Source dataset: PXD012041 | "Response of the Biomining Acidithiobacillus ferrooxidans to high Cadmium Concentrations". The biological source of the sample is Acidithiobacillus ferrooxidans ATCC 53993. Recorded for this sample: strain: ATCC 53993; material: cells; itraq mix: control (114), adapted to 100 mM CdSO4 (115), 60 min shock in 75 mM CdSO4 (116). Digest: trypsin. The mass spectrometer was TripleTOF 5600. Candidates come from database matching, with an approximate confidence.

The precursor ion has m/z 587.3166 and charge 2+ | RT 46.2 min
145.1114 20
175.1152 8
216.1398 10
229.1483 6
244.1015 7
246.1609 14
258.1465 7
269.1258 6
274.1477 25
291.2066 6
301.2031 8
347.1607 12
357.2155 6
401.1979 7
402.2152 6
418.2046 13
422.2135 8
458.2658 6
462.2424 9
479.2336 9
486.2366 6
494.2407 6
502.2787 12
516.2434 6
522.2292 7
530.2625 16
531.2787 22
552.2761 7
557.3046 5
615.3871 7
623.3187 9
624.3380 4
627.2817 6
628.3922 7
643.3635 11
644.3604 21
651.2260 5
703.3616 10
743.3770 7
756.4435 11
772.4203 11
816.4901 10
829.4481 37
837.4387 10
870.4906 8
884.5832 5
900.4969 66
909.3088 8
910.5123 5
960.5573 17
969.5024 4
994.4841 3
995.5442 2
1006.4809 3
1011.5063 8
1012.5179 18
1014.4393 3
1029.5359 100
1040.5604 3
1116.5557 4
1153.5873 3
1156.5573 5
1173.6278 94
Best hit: [+144.1021]-EAGQLLNER 99%
Elemental formula: C46[13C]3H84N15[15N]O17
Monoisotopic mass: 1172.6271 Da
Share of listed intensity explained: 44%
Source protein: Phenylalanine--tRNA ligase alpha subunit (pheS, B5EN53)
Position in protein: 56-64
Organism: Acidithiobacillus ferrooxidans
Peaks accounted for: precursor 1173.6278; y8 900.4969; y7 829.4481; b1 274.1477; y4 531.2787; y5 644.3604; b4 530.2625; a1 246.1609; y3 418.2046; b6 756.4435; b5 643.3635; y6 772.4203; b7 870.4906; b3 402.2152